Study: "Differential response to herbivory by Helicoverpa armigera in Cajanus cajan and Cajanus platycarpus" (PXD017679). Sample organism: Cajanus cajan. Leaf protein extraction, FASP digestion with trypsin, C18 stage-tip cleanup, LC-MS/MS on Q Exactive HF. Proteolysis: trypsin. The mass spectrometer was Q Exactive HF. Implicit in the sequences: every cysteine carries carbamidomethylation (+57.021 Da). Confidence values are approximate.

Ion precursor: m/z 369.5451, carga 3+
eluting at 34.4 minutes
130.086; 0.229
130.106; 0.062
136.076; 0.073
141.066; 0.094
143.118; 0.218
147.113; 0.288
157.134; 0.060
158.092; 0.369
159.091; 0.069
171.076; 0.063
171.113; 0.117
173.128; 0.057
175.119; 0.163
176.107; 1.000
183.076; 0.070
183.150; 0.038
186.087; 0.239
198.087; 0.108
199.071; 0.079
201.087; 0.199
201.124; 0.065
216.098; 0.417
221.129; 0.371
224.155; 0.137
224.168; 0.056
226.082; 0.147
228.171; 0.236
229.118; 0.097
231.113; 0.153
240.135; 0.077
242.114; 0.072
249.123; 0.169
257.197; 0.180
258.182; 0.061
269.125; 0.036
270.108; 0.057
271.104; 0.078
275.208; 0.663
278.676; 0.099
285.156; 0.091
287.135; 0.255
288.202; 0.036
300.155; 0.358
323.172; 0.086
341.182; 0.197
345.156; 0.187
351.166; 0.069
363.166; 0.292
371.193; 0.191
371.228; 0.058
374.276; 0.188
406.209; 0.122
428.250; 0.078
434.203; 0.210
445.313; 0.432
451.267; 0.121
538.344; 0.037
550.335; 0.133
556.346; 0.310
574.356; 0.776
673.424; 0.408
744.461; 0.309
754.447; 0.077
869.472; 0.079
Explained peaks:
ion	m/z
y5	574.356
y2	275.208
y4	445.313
int TN	216.098
y6	673.424
a2	221.129
int NA-28	158.092
int AVE	300.155
y5-18	556.346
y7	744.461
b3	363.166
y1	147.113
int TNA	287.135
int NA	186.087
int VK	228.171
y1-17	130.086
int AV-28	143.118
b4	434.203
int EA	201.087
int AVEA	371.193
y3	374.276
b3-18	345.156
y2-18	257.197
b2	249.123
b2-18	231.113
a4	406.209
int AV	171.113
int TN-18	198.087
y5-18^2	278.676
int VE	229.118
int NAV	285.156
int EAVK	428.250
int EA-18	183.076
int VE-28	201.124
y2-17	258.182
int TNA-18	269.125
Top hit: FTNAVEAVKK
Confidence in the match: 0.99
Alternatives: n/a
PTMs: none
Monoisotopic mass: 1105.6132 Da
Error: +0.3 ppm
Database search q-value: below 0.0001
Species: Cajanus cajan